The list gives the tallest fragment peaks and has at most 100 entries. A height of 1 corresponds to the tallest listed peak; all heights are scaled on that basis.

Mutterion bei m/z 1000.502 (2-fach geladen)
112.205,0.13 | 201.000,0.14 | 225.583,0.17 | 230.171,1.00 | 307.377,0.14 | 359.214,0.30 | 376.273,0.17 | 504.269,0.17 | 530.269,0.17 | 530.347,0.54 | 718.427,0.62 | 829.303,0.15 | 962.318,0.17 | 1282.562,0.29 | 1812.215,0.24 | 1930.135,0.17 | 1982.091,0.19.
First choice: (+229.16)-EQGTGNSYTDTSGPK(+229.16) [0.85]
PTMs: a TMT 6/10/11-plex tag on the N-terminus and a TMT 6/10/11-plex tag on K15; Bond coverage: 4 of 14; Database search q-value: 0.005; From protein: AF4/FMR2 family member 4 (AFF4, Q9UHB7); Protein positions: 508-522; Residues whose order the peaks leave open: Q2-D10, T11-S12, G13-P14
Peak assignments: cleaved tag 230.171, b1 359.214, y1 376.273, y3 530.347, y5 718.427, b10 1282.562

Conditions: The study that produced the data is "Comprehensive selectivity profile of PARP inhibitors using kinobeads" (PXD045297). Organism: Homo sapiens. Sample details: material: lysate mix of HEK293, K-562, HepG2 cells and placenta; method: kinobeads pull-down, TMT labelled. Proteins were subjected to digestion with trypsin.